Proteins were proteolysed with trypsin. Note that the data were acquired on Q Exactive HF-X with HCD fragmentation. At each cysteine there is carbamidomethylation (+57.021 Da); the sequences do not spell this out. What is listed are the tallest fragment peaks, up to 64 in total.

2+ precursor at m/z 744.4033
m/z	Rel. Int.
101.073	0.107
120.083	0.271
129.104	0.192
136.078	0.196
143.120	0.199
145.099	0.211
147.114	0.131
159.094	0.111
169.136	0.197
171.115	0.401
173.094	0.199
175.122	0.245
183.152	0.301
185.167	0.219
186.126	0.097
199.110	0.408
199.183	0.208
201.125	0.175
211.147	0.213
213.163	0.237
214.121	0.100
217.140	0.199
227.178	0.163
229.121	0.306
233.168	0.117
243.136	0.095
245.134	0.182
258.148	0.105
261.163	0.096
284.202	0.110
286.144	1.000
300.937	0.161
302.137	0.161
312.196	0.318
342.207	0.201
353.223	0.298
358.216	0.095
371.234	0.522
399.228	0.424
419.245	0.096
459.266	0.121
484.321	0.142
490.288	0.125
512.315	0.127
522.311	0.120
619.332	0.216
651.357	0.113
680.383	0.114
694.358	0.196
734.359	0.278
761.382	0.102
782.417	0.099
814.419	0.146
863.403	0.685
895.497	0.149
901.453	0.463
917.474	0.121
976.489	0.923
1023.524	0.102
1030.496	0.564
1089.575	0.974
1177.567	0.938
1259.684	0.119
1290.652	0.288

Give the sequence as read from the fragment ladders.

The precursor ion (m/z 744.4033, charge 2+) has a neutral mass of 1486.792 Da.

y series from the C-terminal end, starting value H2O + H+ (19.018):
y1 175.122: +156.104 = R
y3 419.245: +244.123 = tentatively F + P, or L/I + M, order unknown
y4 490.288: +71.043 = A
y5 619.332: +129.044 = E
y6 734.359: +115.027 = D
y7 863.403: +129.044 = E
y8 976.489: +113.086 = L/I
y9 1089.575: +113.086 = L/I
y11 1259.684: +170.109 = tentatively A + V, or G + L/I, order unknown
Gap from the last y ion to MH+: 228.12 = tentatively D + L/I, or E + V, order unknown

b series, read from the N-terminus, beginning at a proton (1.007):
b2 229.121: +228.114 = tentatively D + L/I, or E + V, order unknown
b3 286.144: +57.023 = G
b4 399.228: +113.084 = L/I
b5 512.315: +113.087 = L/I

The steps fix {228.114}GLLLEDEA{244.123}R, where a mass stands for residues that they leave open. Mass does not tell L from I, so L stands for either.

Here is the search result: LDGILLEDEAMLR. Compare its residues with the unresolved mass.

228.114 Da is LD, whose residues add up to 228.111.
244.123 Da is ML, whose residues add up to 244.125.
Whole peptide: calculated 1486.770 Da, measured 1486.792.

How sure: confident, 99%
Explained peaks: 175.122 -> y1 +R | 419.245 -> y3 +ML | 490.288 -> y4 +A | 619.332 -> y5 +E | 734.359 -> y6 +D | 863.403 -> y7 +E | 976.489 -> y8 +L | 1089.575 -> y9 +L | 1259.684 -> y11 +GI | 229.121 -> b2 +LD | 286.144 -> b3 +G | 399.228 -> b4 +I | 512.315 -> b5 +L | 201.125 -> a2 | 258.148 -> a3 | 371.234 -> a4 | 484.321 -> a5 | 284.202 -> internal GIL
Probable co-eluting peptide: TPIFESYELFSR (2+, m/z 744.88): 199.110 -> b2 | 312.196 -> b3 | 459.266 -> b4 | 522.311 -> y4 | 651.357 -> y5 | 814.419 -> y6 | 901.453 -> y7 | 1030.496 -> y8 | 1177.567 -> y9 | 1290.652 -> y10